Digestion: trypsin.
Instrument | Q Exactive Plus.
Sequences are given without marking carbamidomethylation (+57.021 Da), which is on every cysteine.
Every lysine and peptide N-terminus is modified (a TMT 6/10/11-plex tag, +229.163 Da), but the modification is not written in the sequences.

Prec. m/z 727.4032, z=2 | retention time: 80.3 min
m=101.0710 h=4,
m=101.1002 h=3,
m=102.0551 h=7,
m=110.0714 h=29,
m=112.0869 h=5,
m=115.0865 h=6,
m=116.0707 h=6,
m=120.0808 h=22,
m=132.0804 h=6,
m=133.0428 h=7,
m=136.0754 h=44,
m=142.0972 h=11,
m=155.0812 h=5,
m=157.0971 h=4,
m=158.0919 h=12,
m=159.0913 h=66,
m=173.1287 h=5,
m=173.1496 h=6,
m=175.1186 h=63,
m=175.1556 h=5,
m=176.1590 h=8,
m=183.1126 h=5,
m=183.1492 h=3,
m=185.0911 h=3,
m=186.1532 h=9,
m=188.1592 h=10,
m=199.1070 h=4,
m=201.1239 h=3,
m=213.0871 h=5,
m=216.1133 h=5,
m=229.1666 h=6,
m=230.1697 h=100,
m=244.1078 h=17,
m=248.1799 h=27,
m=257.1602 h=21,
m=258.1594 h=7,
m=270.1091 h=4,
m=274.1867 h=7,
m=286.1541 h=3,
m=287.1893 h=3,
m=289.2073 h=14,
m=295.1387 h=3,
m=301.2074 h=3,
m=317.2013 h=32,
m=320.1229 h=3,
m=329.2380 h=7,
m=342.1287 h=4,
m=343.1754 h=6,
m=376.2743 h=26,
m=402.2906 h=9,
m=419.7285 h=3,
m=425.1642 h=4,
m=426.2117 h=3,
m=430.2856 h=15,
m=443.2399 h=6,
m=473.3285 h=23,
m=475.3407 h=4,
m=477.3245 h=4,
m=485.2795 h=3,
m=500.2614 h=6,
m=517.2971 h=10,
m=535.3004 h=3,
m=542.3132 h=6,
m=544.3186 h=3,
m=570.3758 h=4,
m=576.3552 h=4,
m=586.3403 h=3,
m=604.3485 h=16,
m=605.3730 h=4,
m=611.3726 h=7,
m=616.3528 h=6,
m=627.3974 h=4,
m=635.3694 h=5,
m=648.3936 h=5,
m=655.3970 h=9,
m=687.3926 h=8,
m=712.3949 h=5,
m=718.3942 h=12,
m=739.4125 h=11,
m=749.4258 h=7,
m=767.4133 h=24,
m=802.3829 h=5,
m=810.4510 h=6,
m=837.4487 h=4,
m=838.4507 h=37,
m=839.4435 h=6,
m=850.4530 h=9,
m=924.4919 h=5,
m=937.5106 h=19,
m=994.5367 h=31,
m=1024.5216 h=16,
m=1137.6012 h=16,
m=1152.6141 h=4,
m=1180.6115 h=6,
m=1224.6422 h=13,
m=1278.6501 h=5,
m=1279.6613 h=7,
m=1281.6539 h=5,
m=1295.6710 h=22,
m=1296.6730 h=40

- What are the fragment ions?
  y1 +R at 175.12, y2 +V at 274.19, y5 +VGW at 616.35, y6 +A at 687.39, y7 +Y at 850.45, y9 +SS at 1024.52, y10 +L at 1137.60, b1 +S at 317.20, b2 +L at 430.29, b4 +SS at 604.35, b5 +Y at 767.41, b6 +A at 838.45, b7 +V at 937.51, b8 +G at 994.54, b9 +W at 1180.61, y1-NH3 at 158.09, y2-NH3 at 257.16, y3-NH3 at 443.24, y4-NH3 at 500.26, b4-H2O at 586.34, a1 at 289.21, a2 at 402.29, a4 at 576.36, a5 at 739.41, a6 at 810.45, a9 at 1152.61, precursor-H2O++ at 718.39, int(VG) at 157.10, int(LS-CO) at 173.13, int(LS-H2O) at 183.11, int(LS) at 201.12, int(GW-CO) at 216.11, int(GW) at 244.11, int(WV-CO) at 258.16, int(WV) at 286.15, int(VGW) at 343.18, imm R-NH3 at 112.09, imm Y at 136.08, imm W at 159.09, tag ion at 230.17

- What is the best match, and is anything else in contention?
  SLSSYAVGWVR
Confidence: almost certain, 99%
Other possibilities: none found

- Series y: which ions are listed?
  y1, y2, y5, y6, y7, y9 and y10.

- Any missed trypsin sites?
  Missed cleavages: none.

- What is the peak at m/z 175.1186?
  Identity of m/z 175.1186: y1 - the last residue (R), charge 1+.